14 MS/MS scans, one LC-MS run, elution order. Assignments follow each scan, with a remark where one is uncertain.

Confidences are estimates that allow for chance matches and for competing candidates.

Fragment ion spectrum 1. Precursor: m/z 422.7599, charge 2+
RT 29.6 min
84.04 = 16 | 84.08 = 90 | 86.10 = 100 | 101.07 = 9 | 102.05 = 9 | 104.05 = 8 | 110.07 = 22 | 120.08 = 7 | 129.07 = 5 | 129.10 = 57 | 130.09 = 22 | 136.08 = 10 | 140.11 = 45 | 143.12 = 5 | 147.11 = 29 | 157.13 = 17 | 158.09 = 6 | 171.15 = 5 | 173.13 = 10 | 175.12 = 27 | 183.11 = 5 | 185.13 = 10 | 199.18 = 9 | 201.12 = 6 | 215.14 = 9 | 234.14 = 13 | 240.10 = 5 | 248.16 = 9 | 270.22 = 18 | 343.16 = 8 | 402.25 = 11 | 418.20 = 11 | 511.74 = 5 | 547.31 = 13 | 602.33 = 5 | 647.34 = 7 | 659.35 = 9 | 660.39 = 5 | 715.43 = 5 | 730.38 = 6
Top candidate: K[Propionyl]LAEVTK (60%); or [Propionyl]-KLAEVTK (10%)
The peaks do not settle the modification site.
Annotation (top candidate): 84.04 E-H2O immonium, 84.08 K-NH3 immonium, 86.10 L/I immonium, 102.05 E immonium, 129.10 y1-H2O, 130.09 y1-NH3, 147.11 y1, 157.13 a1, 248.16 y2, 270.22 a2, 547.31 y5, 660.39 y6

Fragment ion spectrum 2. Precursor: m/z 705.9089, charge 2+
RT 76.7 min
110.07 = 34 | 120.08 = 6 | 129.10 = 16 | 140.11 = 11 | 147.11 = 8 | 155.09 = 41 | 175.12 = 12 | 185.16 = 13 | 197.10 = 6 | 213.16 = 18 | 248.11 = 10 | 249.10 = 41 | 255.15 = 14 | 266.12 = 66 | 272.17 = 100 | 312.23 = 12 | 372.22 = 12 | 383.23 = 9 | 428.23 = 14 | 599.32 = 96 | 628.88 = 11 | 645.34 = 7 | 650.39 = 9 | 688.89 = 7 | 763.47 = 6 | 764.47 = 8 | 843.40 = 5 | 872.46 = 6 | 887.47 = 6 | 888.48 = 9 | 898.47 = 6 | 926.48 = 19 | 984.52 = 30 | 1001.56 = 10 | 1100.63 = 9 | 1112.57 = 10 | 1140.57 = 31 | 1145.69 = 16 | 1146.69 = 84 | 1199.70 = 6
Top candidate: HQPTAIIAK[Propionyl]TFK (40%)
Annotation: 110.07 H immonium, 120.08 F immonium, 129.10 y1-H2O, 147.11 y1, 248.11 b2-H2O, 249.10 b2-NH3, 266.12 b2, 383.23 int. PTAI, 650.39 y5, 763.47 y6, 1145.69 y10

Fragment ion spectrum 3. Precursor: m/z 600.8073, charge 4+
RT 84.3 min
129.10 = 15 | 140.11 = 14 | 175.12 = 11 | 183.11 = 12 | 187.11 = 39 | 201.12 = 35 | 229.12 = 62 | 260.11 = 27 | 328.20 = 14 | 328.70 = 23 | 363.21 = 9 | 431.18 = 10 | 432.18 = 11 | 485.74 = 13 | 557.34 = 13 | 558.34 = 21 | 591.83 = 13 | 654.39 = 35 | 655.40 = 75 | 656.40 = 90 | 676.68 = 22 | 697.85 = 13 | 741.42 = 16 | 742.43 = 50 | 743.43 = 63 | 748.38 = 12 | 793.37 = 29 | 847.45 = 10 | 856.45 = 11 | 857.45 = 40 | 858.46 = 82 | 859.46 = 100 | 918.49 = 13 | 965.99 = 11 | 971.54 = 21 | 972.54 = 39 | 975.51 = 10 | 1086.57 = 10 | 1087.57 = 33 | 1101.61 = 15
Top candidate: MQLPSAAGLHPTGHQSK[Propionyl]EELGR (30%)
Annotation: 175.12 y1, 260.11 b2, 676.68 y19^3, 697.85 y12^2, 856.45 y7-H2O, 965.99 y18^2

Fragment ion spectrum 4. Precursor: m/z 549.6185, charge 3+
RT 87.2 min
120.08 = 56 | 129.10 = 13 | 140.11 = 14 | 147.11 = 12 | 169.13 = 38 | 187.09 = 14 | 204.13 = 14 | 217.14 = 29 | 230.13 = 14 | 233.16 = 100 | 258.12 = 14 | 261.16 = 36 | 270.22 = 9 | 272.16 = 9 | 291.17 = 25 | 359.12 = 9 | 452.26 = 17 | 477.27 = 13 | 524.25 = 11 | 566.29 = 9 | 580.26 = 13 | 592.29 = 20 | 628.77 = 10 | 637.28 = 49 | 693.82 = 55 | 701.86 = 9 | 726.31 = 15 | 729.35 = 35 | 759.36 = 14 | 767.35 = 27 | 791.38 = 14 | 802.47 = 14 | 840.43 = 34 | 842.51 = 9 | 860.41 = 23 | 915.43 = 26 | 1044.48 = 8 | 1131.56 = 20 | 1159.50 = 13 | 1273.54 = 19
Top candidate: LMSAISK[Propionyl]TFC[Carbamidomethyl]PAHK (40%)
Annotation: 120.08 F immonium, 129.10 y1-H2O, 147.11 y1, 217.14 a2, 272.16 int. SAI, 452.26 y4, 566.29 y9^2, 701.86 y12^2, 759.36 y6, 860.41 y7, 1131.56 y9

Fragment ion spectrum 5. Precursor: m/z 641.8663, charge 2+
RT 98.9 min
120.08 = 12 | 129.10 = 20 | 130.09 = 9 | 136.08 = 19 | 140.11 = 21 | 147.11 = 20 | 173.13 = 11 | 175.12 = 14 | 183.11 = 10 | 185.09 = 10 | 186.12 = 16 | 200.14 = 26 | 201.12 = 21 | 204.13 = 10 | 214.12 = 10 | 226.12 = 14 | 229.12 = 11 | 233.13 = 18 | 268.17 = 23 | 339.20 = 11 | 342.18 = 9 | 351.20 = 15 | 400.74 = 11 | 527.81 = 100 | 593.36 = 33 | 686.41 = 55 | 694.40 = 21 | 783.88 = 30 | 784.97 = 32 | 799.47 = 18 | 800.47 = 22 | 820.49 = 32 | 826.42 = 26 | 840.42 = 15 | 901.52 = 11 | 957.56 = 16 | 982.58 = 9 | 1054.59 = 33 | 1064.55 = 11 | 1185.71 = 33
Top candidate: IDPSK[Propionyl]PESILK (40%)
Annotation: 129.10 y1-H2O, 130.09 y1-NH3, 147.11 y1, 201.12 a2, 229.12 b2, 527.81 y9^2, 686.41 y6, 957.56 y8

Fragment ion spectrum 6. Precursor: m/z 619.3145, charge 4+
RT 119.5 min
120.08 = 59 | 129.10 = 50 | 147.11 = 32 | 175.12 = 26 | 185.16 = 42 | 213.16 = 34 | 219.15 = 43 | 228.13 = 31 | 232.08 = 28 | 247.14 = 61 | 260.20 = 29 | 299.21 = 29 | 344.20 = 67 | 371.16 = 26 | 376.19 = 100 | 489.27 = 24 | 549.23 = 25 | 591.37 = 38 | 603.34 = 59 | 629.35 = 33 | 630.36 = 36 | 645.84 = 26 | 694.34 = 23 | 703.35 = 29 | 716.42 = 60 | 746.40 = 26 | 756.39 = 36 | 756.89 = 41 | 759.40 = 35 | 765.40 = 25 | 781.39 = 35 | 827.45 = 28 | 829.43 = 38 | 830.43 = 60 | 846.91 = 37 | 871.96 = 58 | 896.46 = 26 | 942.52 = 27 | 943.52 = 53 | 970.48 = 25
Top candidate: IGDQASVQNALKDC[Carbamidomethyl]QDLEDLIK via the M+1 peak (55%); or GNPEQTPVLKPEEEAPAPEVGASK (5%)
Different peptides fit this precursor.
Annotation (top candidate): 129.10 y1-H2O, 147.11 y1, 260.20 y2, 781.39 b8-H2O, 827.45 y7-H2O

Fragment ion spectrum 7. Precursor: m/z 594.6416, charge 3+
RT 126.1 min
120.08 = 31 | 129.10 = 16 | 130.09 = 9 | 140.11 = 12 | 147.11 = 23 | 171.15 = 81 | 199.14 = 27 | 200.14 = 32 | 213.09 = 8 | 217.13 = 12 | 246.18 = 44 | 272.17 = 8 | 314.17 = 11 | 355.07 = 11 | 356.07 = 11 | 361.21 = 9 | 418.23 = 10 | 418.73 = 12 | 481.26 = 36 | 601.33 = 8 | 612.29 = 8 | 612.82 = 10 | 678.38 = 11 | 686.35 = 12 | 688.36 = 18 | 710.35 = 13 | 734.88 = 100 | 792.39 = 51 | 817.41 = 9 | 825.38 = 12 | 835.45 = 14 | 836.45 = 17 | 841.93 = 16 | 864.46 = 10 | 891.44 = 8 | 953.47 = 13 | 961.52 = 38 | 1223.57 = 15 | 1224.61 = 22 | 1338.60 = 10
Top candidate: VVDPFSK[Propionyl]KDWYDVK (85%)
Annotation: 120.08 F immonium, 129.10 y1-H2O, 130.09 y1-NH3, 147.11 y1, 171.15 a2, 199.14 b2, 213.09 int. DP, 246.18 y2, 314.17 b3, 361.21 y3, 612.82 y9^2, 686.35 y10^2, 710.35 y5, 734.88 y11^2, 792.39 y12^2, 825.38 y6, 841.93 y13^2, 953.47 y7

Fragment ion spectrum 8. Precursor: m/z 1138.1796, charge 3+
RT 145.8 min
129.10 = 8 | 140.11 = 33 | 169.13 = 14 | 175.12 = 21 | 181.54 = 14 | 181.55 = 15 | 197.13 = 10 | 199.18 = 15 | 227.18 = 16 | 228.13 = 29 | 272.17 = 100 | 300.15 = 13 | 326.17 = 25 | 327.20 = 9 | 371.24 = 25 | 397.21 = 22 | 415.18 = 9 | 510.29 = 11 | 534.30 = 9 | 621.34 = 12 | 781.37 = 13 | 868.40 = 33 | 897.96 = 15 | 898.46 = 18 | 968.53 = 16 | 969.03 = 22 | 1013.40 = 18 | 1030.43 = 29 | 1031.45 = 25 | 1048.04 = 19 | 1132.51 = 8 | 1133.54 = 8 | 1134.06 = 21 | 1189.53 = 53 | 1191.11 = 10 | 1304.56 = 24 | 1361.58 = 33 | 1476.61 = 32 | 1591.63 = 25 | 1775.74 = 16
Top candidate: VQVQDNEGC[Carbamidomethyl]PVEALVK[Propionyl]DNGN[Deamidated]GTYSC[Carbamidomethyl]SYVPR (40%)
Annotation: 169.13 int. PV-CO, 175.12 y1, 197.13 int. PV, 228.13 b2, 272.17 y2, 300.15 int. K[Propionyl]D, 326.17 int. PVE, 327.20 b3, 371.24 y3, 397.21 int. PVEA, 510.29 int. PVEAL, 534.30 y4, 621.34 y5, 781.37 y6, 868.40 y7, 1013.40 b9-NH3, 1030.43 b9, 1132.51 y9, 1189.53 y10, 1304.56 y11, 1361.58 y12

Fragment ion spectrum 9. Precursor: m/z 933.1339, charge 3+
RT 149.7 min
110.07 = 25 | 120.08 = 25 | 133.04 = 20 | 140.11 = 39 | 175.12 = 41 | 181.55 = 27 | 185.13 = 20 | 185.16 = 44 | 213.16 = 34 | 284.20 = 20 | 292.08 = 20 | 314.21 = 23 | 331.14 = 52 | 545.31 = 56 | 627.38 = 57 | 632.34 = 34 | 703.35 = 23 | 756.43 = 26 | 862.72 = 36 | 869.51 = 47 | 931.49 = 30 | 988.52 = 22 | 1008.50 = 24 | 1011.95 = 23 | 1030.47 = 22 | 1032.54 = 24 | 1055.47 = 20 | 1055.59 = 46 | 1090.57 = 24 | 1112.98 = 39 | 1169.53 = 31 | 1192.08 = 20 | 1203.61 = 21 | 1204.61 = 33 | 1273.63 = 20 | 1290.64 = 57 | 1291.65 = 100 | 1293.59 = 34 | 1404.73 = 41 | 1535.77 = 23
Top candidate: IAVAAQNC[Carbamidomethyl]YK[Propionyl]VTN[Deamidated]GAFTGEISPGMIK (30%); or IAVAAQN[Deamidated]C[Carbamidomethyl]YK[Propionyl]VTNGAFTGEISPGMIK (10%)
Annotation (top candidate): 120.08 F immonium, 133.04 C(cam) immonium, 185.13 b2, 284.20 b3, 545.31 y5, 632.34 y6, 931.49 y9, 1032.54 y10, 1290.64 y13-NH3

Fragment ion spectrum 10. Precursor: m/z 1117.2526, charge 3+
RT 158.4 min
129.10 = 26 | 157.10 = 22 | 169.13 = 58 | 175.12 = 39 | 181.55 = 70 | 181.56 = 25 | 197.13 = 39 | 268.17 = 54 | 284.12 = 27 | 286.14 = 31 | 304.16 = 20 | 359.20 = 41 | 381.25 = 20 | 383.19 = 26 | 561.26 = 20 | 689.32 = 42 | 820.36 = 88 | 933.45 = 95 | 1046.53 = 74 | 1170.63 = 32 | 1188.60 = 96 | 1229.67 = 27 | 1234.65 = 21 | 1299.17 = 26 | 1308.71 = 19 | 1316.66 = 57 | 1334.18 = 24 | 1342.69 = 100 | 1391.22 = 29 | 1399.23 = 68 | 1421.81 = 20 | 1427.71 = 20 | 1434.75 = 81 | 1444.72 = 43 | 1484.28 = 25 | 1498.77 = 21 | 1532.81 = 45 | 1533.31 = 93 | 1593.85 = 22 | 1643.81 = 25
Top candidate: VGEPVALSEEERLK[Propionyl]LAQQQAALLMQQEER (90%)
Annotation: 129.10 a2, 157.10 b2, 169.13 int. PV-CO, 175.12 y1, 197.13 int. PV, 268.17 int. PVA, 284.12 int. GEP, 286.14 b3, 304.16 y2, 381.25 int. PVAL, 383.19 b4, 561.26 y4, 689.32 y5, 820.36 y6, 933.45 y7, 1046.53 y8, 1188.60 y10, 1234.65 y20^2, 1299.17 y21^2, 1316.66 y11, 1334.18 y22-NH3^2, 1342.69 y22^2, 1399.23 y23^2, 1427.71 y12-NH3, 1434.75 y24^2, 1444.72 y12, 1484.28 y25^2, 1532.81 y26^2, 1533.31 y26^2 M+1, 1593.85 b14, 1643.81 y14

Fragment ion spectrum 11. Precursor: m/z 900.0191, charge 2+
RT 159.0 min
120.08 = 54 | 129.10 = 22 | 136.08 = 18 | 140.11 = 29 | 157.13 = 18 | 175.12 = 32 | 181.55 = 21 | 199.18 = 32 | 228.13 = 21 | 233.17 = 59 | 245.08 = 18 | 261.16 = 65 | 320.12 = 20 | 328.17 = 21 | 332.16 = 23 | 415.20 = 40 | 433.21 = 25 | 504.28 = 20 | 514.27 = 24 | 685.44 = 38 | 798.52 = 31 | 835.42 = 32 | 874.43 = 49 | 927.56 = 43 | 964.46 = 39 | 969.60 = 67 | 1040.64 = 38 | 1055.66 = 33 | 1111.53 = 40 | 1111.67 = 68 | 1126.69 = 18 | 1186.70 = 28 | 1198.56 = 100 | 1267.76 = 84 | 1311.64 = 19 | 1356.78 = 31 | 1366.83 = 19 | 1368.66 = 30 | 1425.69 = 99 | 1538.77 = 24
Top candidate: SPFTVGVAAPLDLSK[Propionyl]IK (35%)
Annotation: 120.08 F immonium, 129.10 y1-H2O, 228.13 int. GVA, 332.16 b3, 415.20 b4-H2O, 433.21 b4, 514.27 b5-H2O, 969.60 y8, 1040.64 y9, 1111.67 y10, 1267.76 y12, 1366.83 y13

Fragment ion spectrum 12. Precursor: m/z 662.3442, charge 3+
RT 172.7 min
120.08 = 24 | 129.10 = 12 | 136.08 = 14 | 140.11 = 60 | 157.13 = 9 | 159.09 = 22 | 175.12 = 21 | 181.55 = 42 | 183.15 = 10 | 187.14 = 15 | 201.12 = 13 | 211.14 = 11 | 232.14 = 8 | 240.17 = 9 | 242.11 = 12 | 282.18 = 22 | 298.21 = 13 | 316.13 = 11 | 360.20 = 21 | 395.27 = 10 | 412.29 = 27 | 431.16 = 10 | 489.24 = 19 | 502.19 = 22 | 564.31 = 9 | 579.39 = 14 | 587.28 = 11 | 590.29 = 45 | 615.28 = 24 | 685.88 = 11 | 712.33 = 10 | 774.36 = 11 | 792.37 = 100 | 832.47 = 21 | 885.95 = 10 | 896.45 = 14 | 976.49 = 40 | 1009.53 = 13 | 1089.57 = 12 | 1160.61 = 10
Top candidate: WEDAIPLALK[Propionyl]MATEQGR (90%)
Annotation: 159.09 W immonium, 175.12 y1, 183.15 int. IP-CO, 211.14 int. IP, 232.14 y2, 282.18 int. AIP, 298.21 int. LK[Propionyl], 316.13 b2, 360.20 y3, 395.27 int. AIPL, 431.16 b3, 489.24 y4, 502.19 b4, 579.39 int. PLALK[Propionyl], 587.28 a5, 590.29 y5, 615.28 b5, 685.88 y12^2, 712.33 b6, 774.36 y7-H2O, 792.37 y7, 896.45 b8, 976.49 y8, 1009.53 b9, 1089.57 y9, 1160.61 y10

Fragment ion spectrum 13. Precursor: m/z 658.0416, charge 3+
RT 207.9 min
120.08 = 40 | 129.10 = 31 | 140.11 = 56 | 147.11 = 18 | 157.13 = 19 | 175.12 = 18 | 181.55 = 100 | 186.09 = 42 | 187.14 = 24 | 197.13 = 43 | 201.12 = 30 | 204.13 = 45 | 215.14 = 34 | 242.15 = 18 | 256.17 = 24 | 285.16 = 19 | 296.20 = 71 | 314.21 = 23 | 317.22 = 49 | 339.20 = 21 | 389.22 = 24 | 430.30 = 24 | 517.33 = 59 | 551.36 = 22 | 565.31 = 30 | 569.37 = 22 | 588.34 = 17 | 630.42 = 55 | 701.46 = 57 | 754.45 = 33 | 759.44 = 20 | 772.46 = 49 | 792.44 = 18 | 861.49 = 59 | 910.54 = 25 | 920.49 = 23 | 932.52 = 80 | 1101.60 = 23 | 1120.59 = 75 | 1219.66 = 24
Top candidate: K[Propionyl]GFLSGLLDNVK[Propionyl]QELAK (40%)
Annotation: 120.08 F immonium, 129.10 y1-H2O, 147.11 y1, 157.13 a1, 201.12 y2-NH3, 242.15 b2, 314.21 y3-NH3, 389.22 b3, 588.34 y5, 754.45 y6-H2O, 759.44 b7, 772.46 y6, 1101.60 b10

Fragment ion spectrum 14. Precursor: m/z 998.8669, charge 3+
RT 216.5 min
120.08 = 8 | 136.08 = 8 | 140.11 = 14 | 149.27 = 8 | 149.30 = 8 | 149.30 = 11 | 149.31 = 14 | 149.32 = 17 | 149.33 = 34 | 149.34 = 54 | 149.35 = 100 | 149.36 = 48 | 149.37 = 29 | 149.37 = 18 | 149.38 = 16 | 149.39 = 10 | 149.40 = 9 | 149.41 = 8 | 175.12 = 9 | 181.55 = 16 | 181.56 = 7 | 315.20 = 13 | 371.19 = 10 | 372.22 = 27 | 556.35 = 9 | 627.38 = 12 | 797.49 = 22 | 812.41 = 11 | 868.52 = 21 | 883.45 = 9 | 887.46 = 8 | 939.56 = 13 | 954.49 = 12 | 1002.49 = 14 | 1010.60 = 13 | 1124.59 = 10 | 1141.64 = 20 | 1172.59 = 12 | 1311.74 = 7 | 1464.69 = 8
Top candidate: EGK[Propionyl]AAEAVAAAVGTGATTAAVMAAAGIAAIGPAK (25%)
Annotation: 315.20 y3, 371.19 b3, 372.22 y4, 556.35 y6, 627.38 y7, 797.49 y9, 812.41 b8, 868.52 y10, 883.45 b9, 939.56 y11, 954.49 b10, 1010.60 y12, 1124.59 b12, 1141.64 y13, 1311.74 y15

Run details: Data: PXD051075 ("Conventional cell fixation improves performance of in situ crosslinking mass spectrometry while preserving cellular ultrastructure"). The study covers Escherichia coli and Homo sapiens. The peptides come from proteins digested with trypsin. The instrument was Orbitrap Eclipse, and the fragmentation method was HCD.